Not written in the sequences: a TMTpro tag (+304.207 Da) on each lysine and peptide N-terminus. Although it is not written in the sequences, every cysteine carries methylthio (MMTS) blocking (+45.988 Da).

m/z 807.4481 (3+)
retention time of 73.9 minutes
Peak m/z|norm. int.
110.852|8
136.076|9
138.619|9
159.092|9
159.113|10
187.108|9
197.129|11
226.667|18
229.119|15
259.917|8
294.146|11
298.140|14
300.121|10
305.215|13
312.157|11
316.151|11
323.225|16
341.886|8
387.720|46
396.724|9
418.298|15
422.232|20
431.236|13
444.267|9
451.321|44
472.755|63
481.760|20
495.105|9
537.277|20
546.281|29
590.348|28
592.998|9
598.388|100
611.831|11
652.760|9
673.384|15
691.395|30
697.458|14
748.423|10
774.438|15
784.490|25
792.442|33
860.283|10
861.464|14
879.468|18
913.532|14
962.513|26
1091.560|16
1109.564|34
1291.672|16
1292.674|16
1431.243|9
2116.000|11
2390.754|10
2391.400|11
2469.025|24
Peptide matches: {"GLDTTSTELSVVESVFK": "99%"}
Mods: only the fixed ones
Theoretical neutral mass: 2419.3343 Da
Source protein: Eukaryotic translation initiation factor 6 (EIF6, P56537)
Neutral mass: 2419.322 Da
Residues the ladder does not order: G1-D3, T7-E8, L9-V12
Annotation: internal SV-CO (159.113), internal SV (187.108), internal LD (229.119), internal VES-H2O (298.140), cleaved tag (305.215), internal VES (316.151), y(1) (451.321), b(3) (590.348), y(2) (598.388), b(4)-H2O (673.384), b(4) (691.395), y(3) (697.458), b(5)-H2O (774.438), y(4) (784.490), b(5) (792.442), b(6)-H2O (861.464), b(6) (879.468), y(5) (913.532), b(7)-H2O (962.513), b(8)-H2O (1091.560), b(8) (1109.564), b(10)-H2O (1291.672), b(10)-H2O M+1 (1292.674)

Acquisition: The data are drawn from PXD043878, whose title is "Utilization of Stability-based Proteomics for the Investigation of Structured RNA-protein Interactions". Derived from Homo sapiens. Experimental condition: strain: LNCaP; material: nuclear lysate. The peptides come from proteins digested with trypsin. Measured on Orbitrap Exploris 480 (HCD).